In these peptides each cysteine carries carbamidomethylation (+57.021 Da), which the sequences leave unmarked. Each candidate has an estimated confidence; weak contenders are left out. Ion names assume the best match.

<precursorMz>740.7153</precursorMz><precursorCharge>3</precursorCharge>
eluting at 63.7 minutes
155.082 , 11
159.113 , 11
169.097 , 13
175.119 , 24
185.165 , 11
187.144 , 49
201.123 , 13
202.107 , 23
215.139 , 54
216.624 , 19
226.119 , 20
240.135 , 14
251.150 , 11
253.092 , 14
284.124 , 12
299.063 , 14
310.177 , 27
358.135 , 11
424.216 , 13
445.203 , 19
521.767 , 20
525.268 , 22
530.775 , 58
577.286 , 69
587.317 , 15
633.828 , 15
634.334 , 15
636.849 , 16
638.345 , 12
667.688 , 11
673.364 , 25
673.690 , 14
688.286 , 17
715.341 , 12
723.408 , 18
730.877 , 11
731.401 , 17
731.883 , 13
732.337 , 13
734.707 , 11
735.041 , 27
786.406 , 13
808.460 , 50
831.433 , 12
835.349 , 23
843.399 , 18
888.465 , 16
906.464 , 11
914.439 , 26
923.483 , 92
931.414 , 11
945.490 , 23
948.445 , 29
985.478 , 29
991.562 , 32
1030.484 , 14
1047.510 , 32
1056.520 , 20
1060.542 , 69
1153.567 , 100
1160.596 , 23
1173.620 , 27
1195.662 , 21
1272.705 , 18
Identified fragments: 310.177 (y2 +YK), 424.216 (y3 +N), 525.268 (y4 +T), 638.345 (y5 +I), 808.460 (y7 +GI), 923.483 (y8 +N[+0.9840]), 1060.542 (y9 +H), 530.775 (y9^2), 1173.620 (y10 +I), 587.317 (y10^2), 1272.705 (y11 +V), 636.849 (y11^2), 888.465 (y15^2), 945.490 (y16^2 +N), 673.364 (y17^3 +K), 445.203 (b4), 688.286 (b6 +NE), 835.349 (b7 +F), 948.445 (b8 +I), 1047.510 (b9 +V), 1160.596 (b10 +I), 906.464 (y8-NH3), 521.767 (y9-H2O^2), 931.414 (b8-NH3), 1030.484 (b9-NH3), 734.707 (p-H2O^3), 735.041 (p-NH3^3), 187.144 (int(IT-CO)), 215.139 (int(IT)), 251.150 (int(IH)), 253.092 (int(HN[+0.9840])), 358.135 (int(NNE))
Hits:
  SDKNNEFIVIHN[+0.9840]GIITNYK (very high)
Matched intensity: 56% | Bonds covered: 14 of 18 | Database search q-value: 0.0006 | Protein match: Glutamine--fructose-6-phosphate aminotransferase [isomerizing] 1 (Gfpt1, P47856) | Residues: 112-130 | Measured neutral mass: 2219.124 Da | Residues whose order the peaks leave open: S1-D2, N5-E6, G13-I14, Y18-K19

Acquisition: Organism(s): Mus musculus. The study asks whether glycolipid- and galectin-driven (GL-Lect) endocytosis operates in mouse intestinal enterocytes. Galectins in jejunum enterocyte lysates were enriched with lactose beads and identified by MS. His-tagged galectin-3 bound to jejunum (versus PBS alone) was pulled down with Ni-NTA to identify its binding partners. Experimental condition: strain: C57BL/6; material: jejunum enterocytes. Enzymatic digestion was performed using trypsin. Fragmentation used: HCD.